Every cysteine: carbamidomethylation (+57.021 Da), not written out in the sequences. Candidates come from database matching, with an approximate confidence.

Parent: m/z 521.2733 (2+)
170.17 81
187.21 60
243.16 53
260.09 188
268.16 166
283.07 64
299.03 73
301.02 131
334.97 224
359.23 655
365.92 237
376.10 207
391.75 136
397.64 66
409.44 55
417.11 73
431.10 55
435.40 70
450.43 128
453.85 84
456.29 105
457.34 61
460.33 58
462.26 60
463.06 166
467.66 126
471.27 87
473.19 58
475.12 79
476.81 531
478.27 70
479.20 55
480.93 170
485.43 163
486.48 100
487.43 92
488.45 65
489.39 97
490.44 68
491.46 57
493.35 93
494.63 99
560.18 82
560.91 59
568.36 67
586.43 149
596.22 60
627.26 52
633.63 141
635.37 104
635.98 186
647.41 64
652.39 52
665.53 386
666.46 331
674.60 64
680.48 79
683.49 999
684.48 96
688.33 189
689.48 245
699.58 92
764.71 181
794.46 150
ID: VCVPPLQGTA - secure, 99%
PTMs: only the fixed ones; Formula: C45H76N12O14S; Mass error: -0.4 ppm; Cleavages seen: 6 of 9; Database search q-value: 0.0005; Taxon: Gallus gallus; Precursor neutral mass: 1040.532 Da
Ion assignments: b2 at 260.09 | b3 at 359.23 | y4 at 376.10 | b4 at 456.29 | y5-H2O at 471.27 | y5 at 489.39 | y6-H2O at 568.36 | y6 at 586.43 | y7 at 683.49 | y7 iso1 at 684.48 | b7 at 794.46

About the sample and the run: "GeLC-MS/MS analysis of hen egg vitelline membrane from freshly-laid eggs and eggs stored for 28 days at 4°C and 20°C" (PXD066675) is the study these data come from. The sample was obtained from Gallus gallus. Recorded for this sample: strain: Lohmann Tradition laying hens; material: egg vitelline membrane; time: 28 days storage; treatment: storage at 4 °C. The protease here was trypsin. Run on LTQ Orbitrap Velos. The fragment scans are low resolution (about ±0.5 m/z).